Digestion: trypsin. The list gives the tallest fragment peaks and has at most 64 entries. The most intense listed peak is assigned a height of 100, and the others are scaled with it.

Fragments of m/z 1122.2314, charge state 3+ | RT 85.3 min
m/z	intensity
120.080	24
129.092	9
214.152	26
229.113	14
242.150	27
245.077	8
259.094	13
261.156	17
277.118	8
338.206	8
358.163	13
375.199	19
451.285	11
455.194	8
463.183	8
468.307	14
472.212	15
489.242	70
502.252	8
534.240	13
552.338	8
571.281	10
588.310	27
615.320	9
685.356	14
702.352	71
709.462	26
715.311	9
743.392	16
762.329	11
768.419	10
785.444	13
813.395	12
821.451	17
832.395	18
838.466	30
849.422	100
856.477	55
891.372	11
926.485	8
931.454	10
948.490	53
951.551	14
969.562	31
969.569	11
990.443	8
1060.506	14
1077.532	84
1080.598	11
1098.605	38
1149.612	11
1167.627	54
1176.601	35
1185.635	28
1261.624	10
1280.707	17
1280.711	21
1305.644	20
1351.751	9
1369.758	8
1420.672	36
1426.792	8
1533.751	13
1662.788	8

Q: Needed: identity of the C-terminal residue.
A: Lysine (K).

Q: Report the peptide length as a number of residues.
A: The peptide has 30 residues.

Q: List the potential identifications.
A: QIIITDTALESIAGFEELDEVEVFNVNNNK - 0.99

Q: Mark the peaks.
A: 849.422 y7+ | 1077.532 y9+ | 702.352 y6+ | 489.242 y4+ | 856.477 b8+ | 1167.627 b11-H2O+ | 948.490 y8+ | 1098.605 b10+ | 1420.672 y12+ | 1176.601 y10+ | 969.562 b9+ | 838.466 b8-H2O+ | 1185.635 b11+ | 242.150 b2+ | 588.310 y5+ | 120.080 Imm-F | 1280.711 b12-H2O+ | 1305.644 y11+ | 375.199 y3+ | 832.395 y7-NH3+ | 261.156 y2+ | 472.212 y4-NH3+ | 951.551 b9-H2O+ | 1060.506 y9-NH3+ | 358.163 internal-ELD | 259.094 internal-EE | 1533.751 y13+ | 785.444 b7+ | 1080.598 b10-H2O+ | 571.281 y5-NH3+ | 768.419 b7-NH3+ | 1351.751 b13-H2O+ | 1369.758 b13+ | 463.183 internal-GFEE | 245.077 internal-DE | 338.206 b3-NH3+ | 1662.788 y14+ | 552.338 b5-NH3+ | 277.118 internal-FE

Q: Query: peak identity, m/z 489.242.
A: The peak at m/z 489.242 is assigned to y4+, which represents the last 4 residues (NNNK), charge 1+.